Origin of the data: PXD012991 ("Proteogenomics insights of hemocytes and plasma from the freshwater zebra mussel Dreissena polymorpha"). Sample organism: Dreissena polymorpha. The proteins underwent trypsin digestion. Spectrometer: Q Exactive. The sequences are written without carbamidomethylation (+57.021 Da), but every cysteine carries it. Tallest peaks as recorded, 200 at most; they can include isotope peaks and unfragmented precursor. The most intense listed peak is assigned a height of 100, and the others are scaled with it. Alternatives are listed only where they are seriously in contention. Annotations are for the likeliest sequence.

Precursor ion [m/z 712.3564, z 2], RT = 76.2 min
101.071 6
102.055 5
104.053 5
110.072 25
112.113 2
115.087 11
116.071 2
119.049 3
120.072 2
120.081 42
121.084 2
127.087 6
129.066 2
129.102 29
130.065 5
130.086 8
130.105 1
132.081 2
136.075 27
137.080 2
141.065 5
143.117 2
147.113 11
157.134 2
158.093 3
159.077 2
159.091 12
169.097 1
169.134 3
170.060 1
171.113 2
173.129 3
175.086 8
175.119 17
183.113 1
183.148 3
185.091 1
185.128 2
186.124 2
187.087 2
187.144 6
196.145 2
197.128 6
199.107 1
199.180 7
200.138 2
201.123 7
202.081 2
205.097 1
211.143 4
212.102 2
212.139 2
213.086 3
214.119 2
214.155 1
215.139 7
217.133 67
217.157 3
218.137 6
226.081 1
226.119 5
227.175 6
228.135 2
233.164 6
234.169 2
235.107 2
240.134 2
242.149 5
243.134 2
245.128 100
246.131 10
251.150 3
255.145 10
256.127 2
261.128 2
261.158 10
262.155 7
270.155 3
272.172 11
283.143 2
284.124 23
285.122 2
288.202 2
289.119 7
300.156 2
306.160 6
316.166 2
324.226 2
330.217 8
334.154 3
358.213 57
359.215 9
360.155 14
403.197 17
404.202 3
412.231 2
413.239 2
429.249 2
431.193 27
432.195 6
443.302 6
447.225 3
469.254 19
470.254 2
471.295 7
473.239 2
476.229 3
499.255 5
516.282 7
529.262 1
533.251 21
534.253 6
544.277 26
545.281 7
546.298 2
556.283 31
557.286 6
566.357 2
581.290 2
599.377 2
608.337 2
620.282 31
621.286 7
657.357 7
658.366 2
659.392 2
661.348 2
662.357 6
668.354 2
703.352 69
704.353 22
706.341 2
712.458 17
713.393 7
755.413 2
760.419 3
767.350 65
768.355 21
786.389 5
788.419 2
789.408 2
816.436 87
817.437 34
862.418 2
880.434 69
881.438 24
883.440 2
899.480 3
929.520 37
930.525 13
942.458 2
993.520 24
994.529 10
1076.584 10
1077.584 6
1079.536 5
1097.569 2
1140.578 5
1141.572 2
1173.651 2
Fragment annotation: y1 +R = 175.119, y2 +P = 272.172, y4 +GM(+15.99) = 476.229, y5 +G = 533.251, y6 +S = 620.282, y7 +F = 767.350, y8 +I = 880.434, y9 +I = 993.520, y10 +F = 1140.578, b3 +ADP = 284.124, b4 +F = 431.193, b5 +I = 544.277, b6 +I = 657.357, y1-NH3 = 158.093, y2-NH3 = 255.145, y4-CH4SO = 412.231, y5-CH4SO = 469.254, y6-CH4SO = 556.283, y8-CH4SO = 816.436, y8-H2O = 862.418, y9-CH4SO = 929.520, y10-CH4SO = 1076.584, a2 = 159.077, a3 = 256.127, a4 = 403.197, a5 = 516.282, precursor-H2O++ = 703.352, internal SGG = 202.081, internal PFI = 358.213, internal DPF = 360.155, internal PFII = 471.295, internal DPFI = 473.239, Imm-M = 104.053, Imm-F = 120.081, Imm-F iso1 = 121.084, internal PFI iso1 = 359.215, a4 iso1 = 404.202, b4 iso1 = 432.195, y5-CH4SO iso1 = 470.254, y5 iso1 = 534.253, b5 iso1 = 545.281, y6-CH4SO iso1 = 557.286, y6 iso1 = 621.286, b6 iso1 = 658.366, y7 iso1 = 768.355, y8-CH4SO iso1 = 817.437, y8 iso1 = 881.438, y9-CH4SO iso1 = 930.525, y9 iso1 = 994.529, y10-CH4SO iso1 = 1077.584, y10 iso1 = 1141.572
Best hit: ADPFIIFSGGM(+15.99)PR
Confidence: very strong, 99%
PTMs: oxidation on M11 | Chemical formula: C65H98N16O18S | Theoretical neutral mass: 1422.6966 Da | Precursor error: +1.2 ppm | Neutral mass: 1422.698 Da | Residues whose order the peaks leave open: A1-P3, G10-M11